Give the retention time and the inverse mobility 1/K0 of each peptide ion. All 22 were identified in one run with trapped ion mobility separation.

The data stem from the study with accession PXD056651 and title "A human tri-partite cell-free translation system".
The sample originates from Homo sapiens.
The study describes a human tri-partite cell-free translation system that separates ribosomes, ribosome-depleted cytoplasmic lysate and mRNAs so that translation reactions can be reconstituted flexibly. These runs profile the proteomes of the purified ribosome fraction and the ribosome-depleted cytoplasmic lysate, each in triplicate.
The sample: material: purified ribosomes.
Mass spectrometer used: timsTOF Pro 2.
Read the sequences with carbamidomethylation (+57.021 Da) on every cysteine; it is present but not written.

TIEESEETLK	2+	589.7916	27.5	0.870
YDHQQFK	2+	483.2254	10.2	0.786
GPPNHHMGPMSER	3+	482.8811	12.2	0.720
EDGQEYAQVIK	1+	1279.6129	41.6	1.546
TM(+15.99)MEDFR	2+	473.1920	27.5	0.794
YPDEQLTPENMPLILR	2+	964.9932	94.9	1.143
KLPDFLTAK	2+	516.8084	57.9	0.828
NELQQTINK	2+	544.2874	24.2	0.839
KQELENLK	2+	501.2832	15.6	0.843
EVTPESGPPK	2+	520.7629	18.9	0.821
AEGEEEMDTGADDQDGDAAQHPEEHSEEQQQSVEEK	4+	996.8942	26.9	1.034
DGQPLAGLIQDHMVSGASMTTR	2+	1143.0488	83.3	1.230
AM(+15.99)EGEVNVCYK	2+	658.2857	30.4	0.931
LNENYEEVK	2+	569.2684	25.8	0.902
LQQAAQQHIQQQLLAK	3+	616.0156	42.6	0.871
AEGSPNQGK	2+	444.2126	3.4	0.768
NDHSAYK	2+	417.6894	2.0	0.747
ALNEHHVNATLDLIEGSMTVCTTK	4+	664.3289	75.1	0.968
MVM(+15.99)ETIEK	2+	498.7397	23.2	0.825
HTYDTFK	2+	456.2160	16.0	0.822
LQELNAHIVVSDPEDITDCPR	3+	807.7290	71.1	0.978
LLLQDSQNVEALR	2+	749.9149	66.4	1.016